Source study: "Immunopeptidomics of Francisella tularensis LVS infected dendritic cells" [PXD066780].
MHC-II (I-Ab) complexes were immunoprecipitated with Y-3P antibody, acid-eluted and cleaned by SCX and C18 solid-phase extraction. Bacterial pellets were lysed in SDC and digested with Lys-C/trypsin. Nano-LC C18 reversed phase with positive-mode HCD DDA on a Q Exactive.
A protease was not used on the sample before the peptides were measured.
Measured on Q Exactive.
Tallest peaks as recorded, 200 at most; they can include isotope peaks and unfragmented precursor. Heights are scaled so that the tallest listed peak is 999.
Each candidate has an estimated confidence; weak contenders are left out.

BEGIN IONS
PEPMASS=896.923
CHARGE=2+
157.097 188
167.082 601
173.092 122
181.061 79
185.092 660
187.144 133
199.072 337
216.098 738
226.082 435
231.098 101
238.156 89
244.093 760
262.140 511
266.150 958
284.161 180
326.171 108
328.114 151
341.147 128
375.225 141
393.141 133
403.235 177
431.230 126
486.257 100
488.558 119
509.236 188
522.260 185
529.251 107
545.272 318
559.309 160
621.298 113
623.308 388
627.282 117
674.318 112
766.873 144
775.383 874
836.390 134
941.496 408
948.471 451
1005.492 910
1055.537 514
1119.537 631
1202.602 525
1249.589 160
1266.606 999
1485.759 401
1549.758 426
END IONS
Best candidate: NEPSVFNGPEVTM[Oxidation]LKD, 99%
Modified residues: oxidation on M13 | Formula: C77H121N19O28S | Matched intensity: 87% | Cleavages seen: 10 of 15 | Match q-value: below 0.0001 | Species: Mus musculus | Precursor neutral mass: 1791.831 Da | Order not shown by the fragments: N1-E2, S4-V5, P9-V11, K15-D16
Interpreted peaks:
262.140,y2 +KD
375.225,y3 +L
522.260,y4 +M[Oxidation]
623.308,y5 +T
948.471,y8 +PEV
1005.492,y9 +G
1119.537,y10 +N
1266.606,y11 +F
1549.758,y14 +PSV
775.383,y14++
244.093,b2 +NE
341.147,b3 +P
674.318,b6 +SVF
559.309,y5-CH4SO
941.496,y9-CH4SO
1055.537,y10-CH4SO
1202.602,y11-CH4SO
1249.589,y11-NH3
1485.759,y14-CH4SO
766.873,y14-NH3++
226.082,b2-H2O
509.236,b5-H2O
216.098,a2
157.097,int. PS-CO
167.082,int. PS-H2O
185.092,int. PS
266.150,int. PSV-H2O
284.161,int. PSV
326.171,int. PEV
431.230,int. PSVF
545.272,int. PSVFN